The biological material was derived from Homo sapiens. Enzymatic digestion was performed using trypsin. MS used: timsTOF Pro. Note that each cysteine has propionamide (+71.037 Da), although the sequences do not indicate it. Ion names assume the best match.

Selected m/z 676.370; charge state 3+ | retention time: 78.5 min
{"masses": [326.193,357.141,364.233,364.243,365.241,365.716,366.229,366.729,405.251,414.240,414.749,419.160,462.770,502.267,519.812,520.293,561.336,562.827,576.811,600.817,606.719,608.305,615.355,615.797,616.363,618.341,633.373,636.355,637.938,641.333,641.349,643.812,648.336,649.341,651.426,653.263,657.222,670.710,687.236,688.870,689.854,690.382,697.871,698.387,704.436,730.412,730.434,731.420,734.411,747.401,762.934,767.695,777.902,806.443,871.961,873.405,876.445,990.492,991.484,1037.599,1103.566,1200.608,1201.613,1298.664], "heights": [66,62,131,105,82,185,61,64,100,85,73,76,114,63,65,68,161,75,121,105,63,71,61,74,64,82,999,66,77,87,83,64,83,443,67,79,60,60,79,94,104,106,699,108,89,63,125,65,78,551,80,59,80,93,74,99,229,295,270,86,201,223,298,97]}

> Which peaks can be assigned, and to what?
y5 561.34; y6 690.38; y7 747.40; y8 876.45; y9 990.49; y10 1103.57; y11 1200.61; y11^2+ 600.82; y12^2+ 649.34; y13^2+ 697.87; b3 364.23; b6 633.37; b7 730.43; b7^2+ 365.72; b8^2+ 414.24; b9^2+ 462.77; b10 1037.60; y13-H2O^2+ 688.87; b6-H2O 615.36; PPPL internal 405.25; PPLNEG internal 608.31; PPPLNE internal 648.34; y11 isotope 1201.61

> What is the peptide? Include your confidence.
1. LHLPTAPPPLNEGESLVSR [firm, 99%]